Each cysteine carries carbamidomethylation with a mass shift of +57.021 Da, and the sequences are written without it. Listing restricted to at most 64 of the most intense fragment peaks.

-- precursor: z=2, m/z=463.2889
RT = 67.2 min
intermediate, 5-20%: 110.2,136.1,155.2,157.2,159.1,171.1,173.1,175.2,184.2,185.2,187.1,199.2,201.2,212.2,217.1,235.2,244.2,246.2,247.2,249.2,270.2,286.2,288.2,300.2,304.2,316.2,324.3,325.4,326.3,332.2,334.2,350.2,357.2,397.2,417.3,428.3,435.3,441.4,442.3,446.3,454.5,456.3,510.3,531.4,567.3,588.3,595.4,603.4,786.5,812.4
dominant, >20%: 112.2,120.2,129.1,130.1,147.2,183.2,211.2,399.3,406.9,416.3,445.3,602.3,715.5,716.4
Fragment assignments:
ion	m/z
y1 +K	147.2
y2 +V	246.2
y4 +GL	416.3
y5 +D	531.4
y6 +A	602.3
y7 +I	715.5
y8 +A	786.5
b2 +[Delta:H(2)C(2)]-IA	211.2
b3 +I	324.3
b5 +AD	510.3
b6 +G	567.3
y1-H2O	129.1
y1-NH3	130.1
y4-NH3	399.3
a1	112.2
a2	183.2
precursor-H2O 2+	454.5
y6 M+1	603.4
y7 M+1	716.4
Possible peptides:
1. [Delta:H(2)C(2)]-IAIADGLVK, probability 0.85
Mods: an acetaldehyde adduct on the N-terminus
Calculated monoisotopic mass: 924.5644 Da
Error: -1.3 ppm
Observed mass: 924.563 Da

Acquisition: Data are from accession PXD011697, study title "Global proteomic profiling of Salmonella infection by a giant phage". Material from Salmonella phage SPN3US was analysed. Sample conditions: material: cells; medium: M9CA medium with glucose. Proteins were cut into peptides with trypsin. MS/MS acquired on Orbitrap Fusion Lumos. Fragment tolerance: 0.5 m/z.